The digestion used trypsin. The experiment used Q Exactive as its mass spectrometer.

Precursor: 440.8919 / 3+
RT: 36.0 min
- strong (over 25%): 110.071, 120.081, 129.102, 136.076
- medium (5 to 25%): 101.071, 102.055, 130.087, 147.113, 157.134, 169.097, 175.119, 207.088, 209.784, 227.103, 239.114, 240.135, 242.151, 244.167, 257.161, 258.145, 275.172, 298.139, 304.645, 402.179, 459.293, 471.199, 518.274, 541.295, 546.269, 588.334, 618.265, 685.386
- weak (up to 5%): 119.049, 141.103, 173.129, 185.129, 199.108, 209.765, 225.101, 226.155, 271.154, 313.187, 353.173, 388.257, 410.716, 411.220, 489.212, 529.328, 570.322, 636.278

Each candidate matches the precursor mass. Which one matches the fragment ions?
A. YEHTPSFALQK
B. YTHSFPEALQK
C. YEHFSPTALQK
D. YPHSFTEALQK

Answer: B (YTHSFPEALQK). Matched b and y ions by option: 4 for A, 9 for B, 4 for C and 5 for D.

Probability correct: 0.99
Peak labels: 101.071 (imm Q); 102.055 (imm E); 110.071 (imm H); 120.081 (imm F); 129.102 (y1-H2O); 130.087 (y1-NH3); 136.076 (imm Y); 147.113 (y1); 157.134 (int. AL-CO); 185.129 (int. AL); 199.108 (int. PE-CO); 207.088 (int. HS-H2O); 225.101 (int. HS); 227.103 (int. PE); 239.114 (int. TH); 242.151 (int. LQ); 257.161 (y2-H2O); 258.145 (y2-NH3); 275.172 (y2); 298.139 (int. PEA); 313.187 (int. ALQ); 388.257 (y3); 402.179 (b3); 459.293 (y4); 471.199 (b4-H2O); 489.212 (b4); 570.322 (y5-H2O); 588.334 (y5); 618.265 (b5-H2O); 636.278 (b5); 685.386 (y6)